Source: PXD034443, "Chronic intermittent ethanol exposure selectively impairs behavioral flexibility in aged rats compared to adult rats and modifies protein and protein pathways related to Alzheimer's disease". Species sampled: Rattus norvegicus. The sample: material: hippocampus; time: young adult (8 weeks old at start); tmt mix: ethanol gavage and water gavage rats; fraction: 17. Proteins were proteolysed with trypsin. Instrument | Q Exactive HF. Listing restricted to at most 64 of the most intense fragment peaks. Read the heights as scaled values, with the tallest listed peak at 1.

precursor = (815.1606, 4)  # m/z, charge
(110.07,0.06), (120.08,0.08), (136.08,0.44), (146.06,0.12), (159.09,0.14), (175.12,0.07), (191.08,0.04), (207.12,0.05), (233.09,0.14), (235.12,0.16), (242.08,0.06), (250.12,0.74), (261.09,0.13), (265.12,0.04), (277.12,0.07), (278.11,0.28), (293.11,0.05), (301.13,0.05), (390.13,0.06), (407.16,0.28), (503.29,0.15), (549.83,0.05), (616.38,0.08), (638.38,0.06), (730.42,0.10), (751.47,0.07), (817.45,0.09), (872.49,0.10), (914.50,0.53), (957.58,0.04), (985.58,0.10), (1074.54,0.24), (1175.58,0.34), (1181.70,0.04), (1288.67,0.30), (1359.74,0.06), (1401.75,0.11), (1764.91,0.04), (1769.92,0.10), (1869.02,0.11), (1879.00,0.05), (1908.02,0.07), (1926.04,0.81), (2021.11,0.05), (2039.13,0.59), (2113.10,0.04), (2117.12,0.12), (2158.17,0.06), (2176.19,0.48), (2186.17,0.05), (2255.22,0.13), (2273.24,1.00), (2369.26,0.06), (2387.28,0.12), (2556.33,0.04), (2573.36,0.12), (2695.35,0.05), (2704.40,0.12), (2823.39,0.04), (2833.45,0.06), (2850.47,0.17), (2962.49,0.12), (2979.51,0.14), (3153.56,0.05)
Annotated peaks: 110.07 imm(H), 120.08 imm(F), 136.08 imm(Y), 159.09 imm(W), 175.12 y1, 503.29 y5, 616.38 y6, 730.42 y7, 817.45 y8, 914.50 y9, 1074.54 y10, 1175.58 y11, 1288.67 y12, 1401.75 y13
Top candidate: [+304.2071]-NYEFMWNPHLGYILTC[+57.0215]PSNLGTGLR, very likely
PTMs: a TMTpro tag on the N-terminus and carbamidomethylation on C16
Chemical formula: C142[13C]7H222N36[15N]2O40S2
Monoisotopic mass: 3256.6123 Da
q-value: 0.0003
Taxon: Rattus norvegicus
Order not shown by the fragments: N1-Y12, G21-L24